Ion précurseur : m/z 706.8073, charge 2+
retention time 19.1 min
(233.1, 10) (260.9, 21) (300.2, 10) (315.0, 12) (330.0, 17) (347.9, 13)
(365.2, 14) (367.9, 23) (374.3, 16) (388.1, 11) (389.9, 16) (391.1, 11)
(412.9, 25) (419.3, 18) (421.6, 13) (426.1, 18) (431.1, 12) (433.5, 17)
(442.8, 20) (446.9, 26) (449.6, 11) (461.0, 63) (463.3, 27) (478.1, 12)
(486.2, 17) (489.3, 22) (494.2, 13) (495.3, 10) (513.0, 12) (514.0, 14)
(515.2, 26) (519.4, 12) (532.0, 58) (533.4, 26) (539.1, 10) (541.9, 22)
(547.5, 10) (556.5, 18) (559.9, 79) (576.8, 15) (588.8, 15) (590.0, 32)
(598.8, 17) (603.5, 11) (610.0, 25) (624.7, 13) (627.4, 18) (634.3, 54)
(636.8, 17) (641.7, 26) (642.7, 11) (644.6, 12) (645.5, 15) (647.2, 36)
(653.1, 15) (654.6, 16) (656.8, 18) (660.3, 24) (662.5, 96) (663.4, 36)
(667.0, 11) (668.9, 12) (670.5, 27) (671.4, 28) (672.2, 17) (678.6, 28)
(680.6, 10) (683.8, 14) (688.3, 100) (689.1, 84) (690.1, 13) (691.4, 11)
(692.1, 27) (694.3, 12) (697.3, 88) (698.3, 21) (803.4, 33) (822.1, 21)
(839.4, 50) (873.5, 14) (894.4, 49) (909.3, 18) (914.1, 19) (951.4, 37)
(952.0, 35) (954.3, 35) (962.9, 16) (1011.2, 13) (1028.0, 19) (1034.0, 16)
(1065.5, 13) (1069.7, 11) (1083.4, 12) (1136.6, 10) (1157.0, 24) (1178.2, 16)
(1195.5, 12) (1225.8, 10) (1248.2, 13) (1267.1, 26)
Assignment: ESLEDQTM(ox)NMAK (75%); alternatively ESLEDQTMNM(ox)AK (25%)
Protein: L-fucose isomerase (fucI, B2UN39)
Taxon: Akkermansia muciniphila
Peak annotations (top candidate): 330.0 b3 | 463.3 y4 | 803.4 b7 | 839.4 y7 | 954.3 y8 | 1083.4 y9 | 1195.5 b10

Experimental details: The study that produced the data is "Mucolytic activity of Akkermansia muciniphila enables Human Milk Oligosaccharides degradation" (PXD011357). The sample comes from Akkermansia muciniphila ATCC BAA-835. Experimental condition: strain: Muc T (ATCC BAA-835); material: cells; genotype: wild type; medium: basal medium with 0.5% purified mucin; time: 15 h. Protein digestion was performed with trypsin. MS2 spectra: CID, acquired on LTQ Orbitrap. Low-resolution MS/MS; allow 0.5 m/z on fragment masses.